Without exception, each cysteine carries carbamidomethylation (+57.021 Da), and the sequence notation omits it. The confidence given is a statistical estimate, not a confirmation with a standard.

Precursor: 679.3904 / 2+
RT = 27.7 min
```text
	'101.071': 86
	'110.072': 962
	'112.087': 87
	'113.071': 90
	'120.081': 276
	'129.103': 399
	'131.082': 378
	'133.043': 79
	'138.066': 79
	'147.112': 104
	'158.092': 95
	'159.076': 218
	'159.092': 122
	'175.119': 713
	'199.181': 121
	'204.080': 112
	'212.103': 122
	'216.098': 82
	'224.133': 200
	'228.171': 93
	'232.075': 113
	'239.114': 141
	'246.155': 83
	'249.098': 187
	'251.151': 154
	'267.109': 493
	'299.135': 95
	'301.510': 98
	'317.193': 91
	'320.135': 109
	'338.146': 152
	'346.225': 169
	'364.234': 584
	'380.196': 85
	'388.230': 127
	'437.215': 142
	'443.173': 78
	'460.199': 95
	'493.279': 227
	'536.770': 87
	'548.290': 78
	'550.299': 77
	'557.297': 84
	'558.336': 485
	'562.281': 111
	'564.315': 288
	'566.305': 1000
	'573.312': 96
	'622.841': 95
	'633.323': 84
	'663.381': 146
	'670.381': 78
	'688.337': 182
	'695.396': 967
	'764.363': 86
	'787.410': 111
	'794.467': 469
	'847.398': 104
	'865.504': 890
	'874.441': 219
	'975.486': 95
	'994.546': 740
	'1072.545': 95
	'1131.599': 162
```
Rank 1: LLHEAVHGIAAAR
Reliability: 99%
Modifications: none | Molecular formula: C60H100N20O16 | Calculated monoisotopic mass: 1356.7626 Da | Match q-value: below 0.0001 | Species: Streptomyces peucetius | Observed mass: 1356.766 Da
Matched peaks:
175.119  y(1)
246.155  y(2)
317.193  y(3)
388.230  y(4)
558.336  y(6)
695.396  y(7)
794.467  y(8)
865.504  y(9)
994.546  y(10)
1131.599  y(11)
566.305  y(11)++
622.841  y(12)++
364.234  b(3)
493.279  b(4)
564.315  b(5)
663.381  b(6)
158.092  y(1)-NH3
557.297  y(11)-H2O++
346.225  b(3)-H2O
199.181  a(2)
670.381  parent-H2O++
239.114  internal-HE-CO
249.098  internal-HE-H2O
251.151  internal-LH
267.109  internal-HE
320.135  internal-HEA-H2O
338.146  internal-HEA
380.196  internal-LHE
437.215  internal-HEAV
110.072  Imm-H
112.087  Imm-R-NH3

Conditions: Organism of origin: Streptomyces peucetius subsp. caesius. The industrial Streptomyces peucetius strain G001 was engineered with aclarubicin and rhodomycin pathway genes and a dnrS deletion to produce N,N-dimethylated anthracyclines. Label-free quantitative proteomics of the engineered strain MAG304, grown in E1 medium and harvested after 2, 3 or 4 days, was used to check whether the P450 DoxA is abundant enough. The enzyme used for digestion was trypsin. Fragmentation by HCD; spectra measured on Q Exactive HF.